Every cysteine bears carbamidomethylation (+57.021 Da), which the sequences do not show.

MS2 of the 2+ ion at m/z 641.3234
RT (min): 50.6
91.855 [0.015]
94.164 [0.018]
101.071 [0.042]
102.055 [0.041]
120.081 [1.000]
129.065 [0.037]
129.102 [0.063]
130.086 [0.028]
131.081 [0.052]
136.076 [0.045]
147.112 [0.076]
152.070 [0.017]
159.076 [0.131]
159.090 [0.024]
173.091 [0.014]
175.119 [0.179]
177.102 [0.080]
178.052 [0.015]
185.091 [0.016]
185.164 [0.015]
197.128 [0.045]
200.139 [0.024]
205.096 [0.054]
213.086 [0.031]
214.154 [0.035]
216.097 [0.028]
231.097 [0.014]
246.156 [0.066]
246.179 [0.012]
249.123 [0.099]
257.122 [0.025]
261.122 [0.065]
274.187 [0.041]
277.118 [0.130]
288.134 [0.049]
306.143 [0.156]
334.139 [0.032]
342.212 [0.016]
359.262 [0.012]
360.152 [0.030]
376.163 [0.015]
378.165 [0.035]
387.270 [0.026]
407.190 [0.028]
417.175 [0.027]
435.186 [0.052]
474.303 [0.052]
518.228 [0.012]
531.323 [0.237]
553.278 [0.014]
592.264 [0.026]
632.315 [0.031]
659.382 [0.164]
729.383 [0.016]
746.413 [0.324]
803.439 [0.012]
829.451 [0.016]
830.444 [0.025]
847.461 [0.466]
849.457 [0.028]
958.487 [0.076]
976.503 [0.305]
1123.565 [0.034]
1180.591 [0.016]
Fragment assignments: 175.119 y1 +R, 274.187 y2 +V, 387.270 y3 +L, 474.303 y4 +S, 531.323 y5 +G, 659.382 y6 +Q, 746.413 y7 +S, 847.461 y8 +T, 976.503 y9 +E, 1123.565 y10 +F, 1180.591 y11 +G, 159.076 b2 +TG, 306.143 b3 +F, 435.186 b4 +E, 729.383 y7-NH3, 829.451 y8-H2O, 958.487 y9-H2O, 288.134 b3-H2O, 417.175 b4-H2O, 518.228 b5-H2O, 131.081 a2, 407.190 a4, 632.315 p-H2O 2+, 177.102 int(GF-CO), 205.096 int(GF), 213.086 int(ET-H2O), 216.097 int(SQ), 231.097 int(ET), 249.123 int(FE-CO), 277.118 int(FE), 334.139 int(GFE), 360.152 int(SQGS), 378.165 int(FET), 101.071 imm Q, 102.055 imm E, 120.081 imm F
Top hit: TGFETSQGSLVR
Certainty: 99%
Modified residues: none
Calculated mass: 1280.6361 Da
Share of listed intensity explained: 84%
Backbone bonds with an ion: 11 of 11
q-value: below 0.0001
Taxon: Saccharomyces cerevisiae

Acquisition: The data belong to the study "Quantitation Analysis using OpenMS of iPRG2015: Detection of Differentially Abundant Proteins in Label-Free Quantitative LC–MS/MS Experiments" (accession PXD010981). Organism(s): Saccharomyces cerevisiae. Experimental condition: strain: S288c (ATCC 204508); material: tryptic digest of whole cells with spiked-in protein digests; spike-in mixture: sample 1. Proteins were proteolysed with trypsin. Instrument: Q Exactive; fragmentation: HCD.